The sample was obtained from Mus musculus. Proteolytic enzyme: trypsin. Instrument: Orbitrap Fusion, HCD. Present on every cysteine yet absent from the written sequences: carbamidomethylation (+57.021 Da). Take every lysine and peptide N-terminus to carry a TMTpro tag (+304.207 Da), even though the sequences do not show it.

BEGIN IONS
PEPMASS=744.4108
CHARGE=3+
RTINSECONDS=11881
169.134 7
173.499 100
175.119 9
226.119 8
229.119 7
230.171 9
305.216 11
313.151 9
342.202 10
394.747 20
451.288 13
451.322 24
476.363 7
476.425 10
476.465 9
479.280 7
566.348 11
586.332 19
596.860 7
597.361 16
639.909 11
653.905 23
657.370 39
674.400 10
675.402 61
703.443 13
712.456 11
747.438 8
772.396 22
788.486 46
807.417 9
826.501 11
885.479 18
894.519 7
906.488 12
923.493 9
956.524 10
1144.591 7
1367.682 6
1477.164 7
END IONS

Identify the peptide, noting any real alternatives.
SSPVIIDASTAIDAPSNLR (near certain)

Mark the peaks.
y1 (175.119), cleaved tag (305.216), int IID (342.202), a2 (451.288), b2 (479.280), y5 (586.332), y6 (657.370), b4 (675.402), y7 (772.396), b5 (788.486), y8 (885.479), y9 (956.524), y11 (1144.591)

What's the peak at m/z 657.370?
The ion y6 accounts for m/z 657.370: the last 6 residues (APSNLR), charge 1+.

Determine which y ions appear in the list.
y1, y5, y6, y7, y8, y9 and y11.

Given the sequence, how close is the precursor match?
The theoretical m/z is 744.4116, which gives an error of -1.1 ppm.